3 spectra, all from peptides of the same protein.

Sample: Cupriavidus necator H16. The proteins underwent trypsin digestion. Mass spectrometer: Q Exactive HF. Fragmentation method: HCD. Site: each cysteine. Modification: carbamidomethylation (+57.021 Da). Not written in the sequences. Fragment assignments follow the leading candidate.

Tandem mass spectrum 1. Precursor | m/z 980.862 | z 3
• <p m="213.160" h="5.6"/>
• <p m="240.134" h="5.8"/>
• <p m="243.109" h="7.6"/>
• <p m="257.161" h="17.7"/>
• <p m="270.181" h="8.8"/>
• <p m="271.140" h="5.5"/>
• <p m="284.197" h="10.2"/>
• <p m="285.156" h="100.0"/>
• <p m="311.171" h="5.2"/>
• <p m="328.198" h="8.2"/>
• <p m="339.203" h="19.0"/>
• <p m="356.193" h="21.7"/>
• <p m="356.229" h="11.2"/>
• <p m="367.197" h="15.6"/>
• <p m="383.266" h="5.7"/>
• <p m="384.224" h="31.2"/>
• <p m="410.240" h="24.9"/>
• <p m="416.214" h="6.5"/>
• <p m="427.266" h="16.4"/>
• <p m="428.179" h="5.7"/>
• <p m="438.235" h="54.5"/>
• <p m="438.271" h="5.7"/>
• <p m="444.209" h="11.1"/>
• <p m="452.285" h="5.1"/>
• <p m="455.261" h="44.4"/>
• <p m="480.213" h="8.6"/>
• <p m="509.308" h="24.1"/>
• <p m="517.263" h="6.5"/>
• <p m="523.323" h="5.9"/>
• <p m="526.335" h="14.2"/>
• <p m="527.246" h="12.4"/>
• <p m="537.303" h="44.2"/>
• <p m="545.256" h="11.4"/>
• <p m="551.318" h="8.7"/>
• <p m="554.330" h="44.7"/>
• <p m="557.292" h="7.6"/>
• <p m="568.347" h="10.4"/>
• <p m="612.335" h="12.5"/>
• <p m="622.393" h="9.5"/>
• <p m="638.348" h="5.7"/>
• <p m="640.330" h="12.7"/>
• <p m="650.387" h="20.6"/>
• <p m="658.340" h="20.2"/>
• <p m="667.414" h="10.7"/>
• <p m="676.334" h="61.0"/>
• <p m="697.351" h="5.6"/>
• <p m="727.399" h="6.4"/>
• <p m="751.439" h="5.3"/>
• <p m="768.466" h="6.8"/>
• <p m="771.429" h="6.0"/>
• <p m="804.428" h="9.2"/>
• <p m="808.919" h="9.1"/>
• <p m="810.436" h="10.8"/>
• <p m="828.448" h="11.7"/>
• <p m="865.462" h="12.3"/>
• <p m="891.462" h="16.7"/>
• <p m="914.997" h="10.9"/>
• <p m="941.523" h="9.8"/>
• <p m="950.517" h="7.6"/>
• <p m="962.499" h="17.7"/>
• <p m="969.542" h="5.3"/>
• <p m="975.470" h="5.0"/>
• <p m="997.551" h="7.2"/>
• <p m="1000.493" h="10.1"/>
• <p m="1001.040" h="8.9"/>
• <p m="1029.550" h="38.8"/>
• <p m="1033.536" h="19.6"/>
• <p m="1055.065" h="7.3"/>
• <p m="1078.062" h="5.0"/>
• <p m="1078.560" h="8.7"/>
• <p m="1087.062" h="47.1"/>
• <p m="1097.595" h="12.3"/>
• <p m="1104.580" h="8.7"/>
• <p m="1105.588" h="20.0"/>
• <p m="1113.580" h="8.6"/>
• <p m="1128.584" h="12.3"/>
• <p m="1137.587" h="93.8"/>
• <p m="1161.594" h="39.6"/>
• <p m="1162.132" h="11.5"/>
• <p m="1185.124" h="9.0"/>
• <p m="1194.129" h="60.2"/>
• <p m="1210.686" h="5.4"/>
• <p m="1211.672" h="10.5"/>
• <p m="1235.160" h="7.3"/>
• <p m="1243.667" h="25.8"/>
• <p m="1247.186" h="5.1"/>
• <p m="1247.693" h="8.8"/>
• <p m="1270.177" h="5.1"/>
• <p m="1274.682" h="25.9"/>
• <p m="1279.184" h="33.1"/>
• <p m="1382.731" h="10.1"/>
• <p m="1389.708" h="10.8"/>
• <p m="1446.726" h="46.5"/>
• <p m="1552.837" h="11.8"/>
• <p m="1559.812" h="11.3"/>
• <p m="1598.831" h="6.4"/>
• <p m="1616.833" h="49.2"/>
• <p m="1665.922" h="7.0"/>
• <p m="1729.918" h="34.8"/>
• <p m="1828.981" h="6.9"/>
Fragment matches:
ion	m/z
b3	285.16
y24^2+	1137.59
y6	676.33
y25^2+	1194.13
b5-NH3	438.24
y17	1616.83
y23^2+	1087.06
y15	1446.73
b6	554.33
b5	455.26
b6-NH3	537.30
y12	1161.59
y22^2+	1029.55
y18	1729.92
y27^2+	1279.18
b4	384.22
y13	1274.68
y26^2+	1243.67
b7-NH3	650.39
y24-CH4SO^2+	1105.59
y10	1033.54
y9	962.50
a3	257.16
y8	891.46
a5	427.27
b4-NH3	367.20
a6	526.34
y6-CH4SO	612.34
y24-H2O^2+	1128.58
y18^2+	865.46
y12-CH4SO	1097.60
y17-CH4SO	1552.84
y25-CH4SO^2+	1162.13
y16	1559.81
a4	356.23
y19^2+	915.00
y14	1389.71
b7	667.41
b13	1211.67
int. LVA	284.20
y15-CH4SO	1382.73
y7	804.43
y17^2+	808.92
y25-H2O^2+	1185.12
y21^2+	1001.04
int. VAV	270.18
y27-CH4SO^2+ iso1	1247.69
y11	1104.58
y23-NH3^2+	1078.56
y4	480.21
y20^2+	950.52
y26-NH3^2+	1235.16
y23-CH4SO^2+	1055.07
y22-CH4SO^2+	997.55
y18-CH4SO	1665.92
y19	1828.98
b8	768.47
y4-CH4SO	416.21
y17-H2O	1598.83
int. LVAV	383.27
int. LV	213.16
int. GAAA	271.14
y13-CH4SO	1210.69
y10-CH4SO	969.54
b8-NH3	751.44
y27-CH4SO^2+	1247.19
y27-H2O^2+	1270.18
y23-H2O^2+	1078.06
Proposed peptides:
1. GNLVAVITN[+0.9840]GTAVLGLGDIGAAASKPVM[+15.9949]EGK | probable

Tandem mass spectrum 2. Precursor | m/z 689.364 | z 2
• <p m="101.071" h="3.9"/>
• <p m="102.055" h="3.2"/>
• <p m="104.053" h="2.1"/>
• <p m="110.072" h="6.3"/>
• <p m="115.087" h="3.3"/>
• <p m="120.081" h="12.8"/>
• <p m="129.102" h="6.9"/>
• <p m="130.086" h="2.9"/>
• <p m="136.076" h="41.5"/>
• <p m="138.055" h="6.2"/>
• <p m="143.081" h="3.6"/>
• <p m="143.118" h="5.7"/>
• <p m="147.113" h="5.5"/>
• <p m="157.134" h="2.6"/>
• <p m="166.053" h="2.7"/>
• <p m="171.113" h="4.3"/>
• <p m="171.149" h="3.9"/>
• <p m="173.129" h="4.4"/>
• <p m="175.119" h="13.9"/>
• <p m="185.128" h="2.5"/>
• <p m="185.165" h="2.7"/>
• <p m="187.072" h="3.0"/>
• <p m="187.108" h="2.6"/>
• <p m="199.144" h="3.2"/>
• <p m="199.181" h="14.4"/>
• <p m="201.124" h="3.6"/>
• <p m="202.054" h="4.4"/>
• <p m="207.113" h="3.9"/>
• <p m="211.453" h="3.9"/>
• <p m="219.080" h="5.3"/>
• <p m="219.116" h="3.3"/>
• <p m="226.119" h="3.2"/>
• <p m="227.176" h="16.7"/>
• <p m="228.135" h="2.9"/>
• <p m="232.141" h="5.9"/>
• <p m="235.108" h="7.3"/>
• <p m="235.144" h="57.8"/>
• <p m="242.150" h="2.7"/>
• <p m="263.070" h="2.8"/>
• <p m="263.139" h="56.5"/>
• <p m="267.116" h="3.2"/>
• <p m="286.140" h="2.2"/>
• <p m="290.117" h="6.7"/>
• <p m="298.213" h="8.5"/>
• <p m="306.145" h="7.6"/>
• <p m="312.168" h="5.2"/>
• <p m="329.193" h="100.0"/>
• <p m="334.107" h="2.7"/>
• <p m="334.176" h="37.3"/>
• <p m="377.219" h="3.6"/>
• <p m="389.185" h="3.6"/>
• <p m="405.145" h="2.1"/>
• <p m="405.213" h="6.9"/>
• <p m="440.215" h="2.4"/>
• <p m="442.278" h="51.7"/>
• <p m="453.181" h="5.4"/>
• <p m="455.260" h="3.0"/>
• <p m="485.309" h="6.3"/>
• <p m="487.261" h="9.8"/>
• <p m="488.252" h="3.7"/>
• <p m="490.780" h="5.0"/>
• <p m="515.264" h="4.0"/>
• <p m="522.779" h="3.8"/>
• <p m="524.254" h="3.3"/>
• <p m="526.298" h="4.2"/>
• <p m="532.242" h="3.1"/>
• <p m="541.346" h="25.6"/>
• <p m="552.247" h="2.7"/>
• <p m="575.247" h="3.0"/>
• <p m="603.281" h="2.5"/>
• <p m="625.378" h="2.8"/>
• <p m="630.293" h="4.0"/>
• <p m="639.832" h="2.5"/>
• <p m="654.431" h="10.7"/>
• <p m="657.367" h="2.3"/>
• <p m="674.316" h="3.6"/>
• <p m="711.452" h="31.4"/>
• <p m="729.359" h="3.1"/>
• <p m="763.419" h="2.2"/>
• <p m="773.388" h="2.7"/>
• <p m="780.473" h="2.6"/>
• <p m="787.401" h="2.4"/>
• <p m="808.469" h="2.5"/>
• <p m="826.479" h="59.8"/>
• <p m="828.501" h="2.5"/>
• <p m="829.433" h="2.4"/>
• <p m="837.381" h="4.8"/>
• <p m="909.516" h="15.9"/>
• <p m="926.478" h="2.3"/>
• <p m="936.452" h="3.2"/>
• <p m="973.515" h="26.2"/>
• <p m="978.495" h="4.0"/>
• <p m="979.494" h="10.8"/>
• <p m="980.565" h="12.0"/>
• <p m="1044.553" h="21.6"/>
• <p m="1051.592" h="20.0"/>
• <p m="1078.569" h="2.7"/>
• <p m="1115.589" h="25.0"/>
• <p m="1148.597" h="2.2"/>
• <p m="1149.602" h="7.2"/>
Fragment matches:
ion	m/z
y3	329.19
y8	826.48
a2	235.14
b2	263.14
y4	442.28
Y immonium	136.08
b3	334.18
y7	711.45
y9	973.52
y5	541.35
y11	1115.59
y10	1044.55
y11-CH4SO	1051.59
y9-CH4SO	909.52
y1	175.12
y6	654.43
y9^2+	487.26
int. YAA	306.15
int. YA	235.11
b4	405.21
int. AAM[+15.9949]	290.12
y2	232.14
int. GL-CO	143.12
int. YAAM[+15.9949]	453.18
int. AM[+15.9949]	219.08
y3-NH3	312.17
y10-CH4SO^2+	490.78
b8	837.38
int. GL	171.11
int. YA-CO	207.11
y10^2+	522.78
b5-CH4SO	488.25
a4	377.22
int. AA	143.08
int. AA-CO	115.09
a5	524.25
b9	936.45
y9-CH4SO^2+	455.26
int. M[+15.9949]N[+0.9840]	263.07
int. AM[+15.9949]N[+0.9840]	334.11
b8-CH4SO	773.39
b5	552.25
b6-CH4SO	603.28
y12^2+	639.83
precursor-CH4SO^2+	657.37
int. N[+0.9840]GL	286.14
M immonium	104.05
int. AAM[+15.9949]N[+0.9840]	405.15
Proposed peptides:
1. VYAAM[+15.9949]N[+0.9840]GLVLPGR | confident

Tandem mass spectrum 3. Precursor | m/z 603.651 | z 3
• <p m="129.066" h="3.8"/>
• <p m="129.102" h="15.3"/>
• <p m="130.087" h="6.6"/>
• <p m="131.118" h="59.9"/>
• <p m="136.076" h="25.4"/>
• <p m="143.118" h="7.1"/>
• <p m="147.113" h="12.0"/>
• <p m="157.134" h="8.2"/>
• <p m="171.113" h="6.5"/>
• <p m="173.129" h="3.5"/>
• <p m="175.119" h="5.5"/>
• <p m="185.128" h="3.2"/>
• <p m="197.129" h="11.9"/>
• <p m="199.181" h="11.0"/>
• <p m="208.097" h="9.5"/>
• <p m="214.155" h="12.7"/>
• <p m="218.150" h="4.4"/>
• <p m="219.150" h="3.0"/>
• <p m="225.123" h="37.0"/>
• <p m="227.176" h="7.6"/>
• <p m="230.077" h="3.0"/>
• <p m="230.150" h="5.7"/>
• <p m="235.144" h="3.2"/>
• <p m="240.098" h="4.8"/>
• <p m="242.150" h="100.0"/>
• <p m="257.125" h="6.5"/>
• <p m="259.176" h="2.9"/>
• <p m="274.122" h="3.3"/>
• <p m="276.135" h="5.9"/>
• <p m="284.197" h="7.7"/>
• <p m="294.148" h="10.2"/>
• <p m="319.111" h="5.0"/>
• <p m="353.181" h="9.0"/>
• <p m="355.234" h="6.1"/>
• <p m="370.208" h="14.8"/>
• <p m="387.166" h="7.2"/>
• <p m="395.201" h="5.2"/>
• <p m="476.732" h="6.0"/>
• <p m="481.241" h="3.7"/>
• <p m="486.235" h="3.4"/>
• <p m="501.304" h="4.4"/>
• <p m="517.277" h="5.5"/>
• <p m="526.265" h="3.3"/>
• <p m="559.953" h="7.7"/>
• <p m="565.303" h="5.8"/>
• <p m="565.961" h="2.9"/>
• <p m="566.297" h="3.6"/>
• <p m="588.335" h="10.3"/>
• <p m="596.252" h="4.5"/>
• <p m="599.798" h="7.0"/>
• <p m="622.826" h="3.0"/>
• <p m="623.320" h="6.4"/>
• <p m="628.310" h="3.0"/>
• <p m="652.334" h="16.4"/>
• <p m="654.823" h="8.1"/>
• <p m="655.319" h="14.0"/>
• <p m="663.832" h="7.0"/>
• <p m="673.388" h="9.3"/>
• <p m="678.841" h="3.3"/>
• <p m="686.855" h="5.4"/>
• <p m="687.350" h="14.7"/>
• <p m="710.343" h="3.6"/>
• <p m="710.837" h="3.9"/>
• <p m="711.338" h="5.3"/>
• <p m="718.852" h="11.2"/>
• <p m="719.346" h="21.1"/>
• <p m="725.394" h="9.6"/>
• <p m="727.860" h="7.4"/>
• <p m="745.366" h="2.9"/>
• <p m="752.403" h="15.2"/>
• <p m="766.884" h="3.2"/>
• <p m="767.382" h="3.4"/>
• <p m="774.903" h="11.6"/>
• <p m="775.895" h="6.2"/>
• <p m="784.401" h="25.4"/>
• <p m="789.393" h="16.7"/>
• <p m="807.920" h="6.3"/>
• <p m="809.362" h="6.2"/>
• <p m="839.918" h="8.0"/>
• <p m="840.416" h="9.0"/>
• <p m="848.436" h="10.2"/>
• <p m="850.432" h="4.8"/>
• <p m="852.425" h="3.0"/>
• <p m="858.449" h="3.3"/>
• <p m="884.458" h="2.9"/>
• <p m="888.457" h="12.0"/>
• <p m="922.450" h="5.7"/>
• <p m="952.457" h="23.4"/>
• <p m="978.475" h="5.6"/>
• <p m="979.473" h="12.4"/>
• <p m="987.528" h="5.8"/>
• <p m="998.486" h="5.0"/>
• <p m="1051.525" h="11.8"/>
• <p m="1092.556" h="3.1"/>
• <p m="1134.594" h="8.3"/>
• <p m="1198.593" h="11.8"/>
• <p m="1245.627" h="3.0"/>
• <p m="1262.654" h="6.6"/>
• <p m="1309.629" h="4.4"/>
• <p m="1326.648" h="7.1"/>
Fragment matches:
ion	m/z
b2	242.15
b2-NH3	225.12
Y immonium	136.08
y13^2+	784.40
y8	952.46
y12-NH3^2+	719.35
y7	789.39
y6	652.33
y1-H2O	129.10
y13-CH4SO^2+	752.40
int. QLQ	370.21
y11-NH3^2+	655.32
a2	214.16
y1	147.11
y8-CH4SO	888.46
y10	1198.59
y9	1051.53
y12-H2O^2+	718.85
y6-CH4SO	588.34
y14^2+	848.44
y2	294.15
y7-CH4SO	725.39
y14-NH3^2+ iso1	840.42
y10-CH4SO	1134.59
y11-H2O^2+	654.82
y14-NH3^2+	839.92
y12^2+	727.86
y11	1326.65
y11^2+	663.83
y10^2+	599.80
y1-NH3	130.09
y11-CH4SO	1262.65
int. QQ	257.13
y13-NH3^2+	775.90
b3	355.23
y8^2+	476.73
y2-H2O	276.14
y5	565.30
y9-CH4SO	987.53
y2-CH4SO	230.15
int. LQQF	517.28
y7^2+	395.20
y5-CH4SO	501.30
y11-NH3	1309.63
y9^2+	526.27
b10^2+	622.83
Proposed peptides:
1. LQLQQFVYHSGTLM[+15.9949]K | confident

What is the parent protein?
Malic enzyme (NAD-binding) (maeA, Q0K6Z3).

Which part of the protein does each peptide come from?
GNLVAVITNGTAVLGLGDIGAAASKPVMEGK (80-110), LQLQQFVYHSGTLMK (433-447), VYAAMNGLVLPGR (595-607).

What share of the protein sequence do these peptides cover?
Residue count: 59 covered of 774 total (8%).